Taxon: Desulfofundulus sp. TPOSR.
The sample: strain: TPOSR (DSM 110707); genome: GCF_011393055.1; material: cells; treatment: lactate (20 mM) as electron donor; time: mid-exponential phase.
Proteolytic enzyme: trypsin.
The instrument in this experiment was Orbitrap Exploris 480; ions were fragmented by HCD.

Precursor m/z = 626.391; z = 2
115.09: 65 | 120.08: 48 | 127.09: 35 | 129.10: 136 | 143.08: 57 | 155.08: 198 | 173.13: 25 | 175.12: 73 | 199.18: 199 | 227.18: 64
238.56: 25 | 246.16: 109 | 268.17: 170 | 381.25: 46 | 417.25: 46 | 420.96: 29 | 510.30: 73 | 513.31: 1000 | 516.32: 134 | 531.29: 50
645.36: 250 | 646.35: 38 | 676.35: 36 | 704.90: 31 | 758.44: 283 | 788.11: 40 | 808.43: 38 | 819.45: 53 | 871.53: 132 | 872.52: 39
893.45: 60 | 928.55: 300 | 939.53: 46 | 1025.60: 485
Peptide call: LLPGLLEVLER
Confidence in the match: 0.99
Other candidates: none in contention
PTMs: none
Elemental formula: C58H102N14O16
Theoretical neutral mass: 1250.7598 Da
Explained intensity: 79%
Backbone bonds with an ion: 8 of 10
Ion assignments: 127.09 internal PG-CO, 155.08 internal PG, 175.12 y1, 199.18 a2, 227.18 b2, 268.17 internal LPG, 381.25 b4, 417.25 y3, 510.30 internal PGLLE, 513.31 y9^2+, 516.32 y4, 645.36 y5, 758.44 y6, 871.53 y7, 928.55 y8, 1025.60 y9